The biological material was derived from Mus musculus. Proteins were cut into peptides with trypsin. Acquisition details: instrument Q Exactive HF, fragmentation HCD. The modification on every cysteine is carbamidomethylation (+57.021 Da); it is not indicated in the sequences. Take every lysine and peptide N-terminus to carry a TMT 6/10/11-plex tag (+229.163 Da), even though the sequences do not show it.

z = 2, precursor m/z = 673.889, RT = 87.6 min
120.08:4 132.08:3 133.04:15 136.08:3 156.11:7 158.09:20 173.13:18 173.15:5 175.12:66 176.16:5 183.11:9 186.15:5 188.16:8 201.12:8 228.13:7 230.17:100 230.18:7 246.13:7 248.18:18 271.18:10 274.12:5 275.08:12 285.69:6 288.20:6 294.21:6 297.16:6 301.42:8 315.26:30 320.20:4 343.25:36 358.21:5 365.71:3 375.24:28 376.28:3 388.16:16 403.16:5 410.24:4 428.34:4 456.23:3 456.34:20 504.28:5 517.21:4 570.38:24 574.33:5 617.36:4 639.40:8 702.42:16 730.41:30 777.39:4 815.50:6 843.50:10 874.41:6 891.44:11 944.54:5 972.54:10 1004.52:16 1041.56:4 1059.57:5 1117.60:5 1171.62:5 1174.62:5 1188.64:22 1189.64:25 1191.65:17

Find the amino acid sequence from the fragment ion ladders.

Taking the precursor at m/z 673.889 with its charge of 2+, we get a neutral mass of 1345.763 Da.

From a start of water plus a proton (19.018), the y ions read from the C-terminal end:
y1 175.12: +156.10 = R
y2 288.20: +113.08 = L/I
y3 375.24: +87.04 = S
y4 504.28: +129.04 = E
y5 617.36: +113.08 = L/I
y6 777.39: +160.03 = C(+57.02)
y7 891.44: +114.05 = N
y8 1004.52: +113.08 = L/I
Mass difference, last y ion to MH+: 342.25 = L/I with the terminal +229.16

b ladder from the N-terminus, baseline proton = 1.007:
b1 343.25: +342.24 = L/I with the terminal +229.16
b2 456.34: +113.09 = L/I
b3 570.38: +114.04 = N
b4 730.41: +160.03 = C(+57.02)
b5 843.50: +113.09 = L/I
b6 972.54: +129.04 = E
b7 1059.57: +87.03 = S
MH+ - H2O - last b ion: 269.19 = a gap that could be L/I + R

The matching peptide is LLNCLESLR; 1345.759 Da is its calculated mass. The ladders do not distinguish L from I.

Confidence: high, 99%
Ion assignments: 133.04 (immonium C(cam)), 158.09 (y1-NH3), 173.13 (SL-CO internal), 175.12 (y1), 183.11 (SL-H2O internal), 201.12 (SL internal), 228.13 (LN internal), 230.17 (whole tag), 246.13 (CL-CO internal), 271.18 (y2-NH3), 274.12 (CL internal), 275.08 (NC internal), 288.20 (y2), 315.26 (a1), 343.25 (b1), 358.21 (y3-NH3), 375.24 (y3), 388.16 (LNC internal), 403.16 (CLE internal), 428.34 (a2), 456.34 (b2), 504.28 (y4), 517.21 (NCLE internal), 570.38 (b3), 617.36 (y5), 702.42 (a4), 730.41 (b4), 777.39 (y6), 815.50 (a5), 843.50 (b5), 874.41 (y7-NH3), 891.44 (y7), 944.54 (a6), 972.54 (b6), 1004.52 (y8), 1041.56 (b7-H2O), 1059.57 (b7)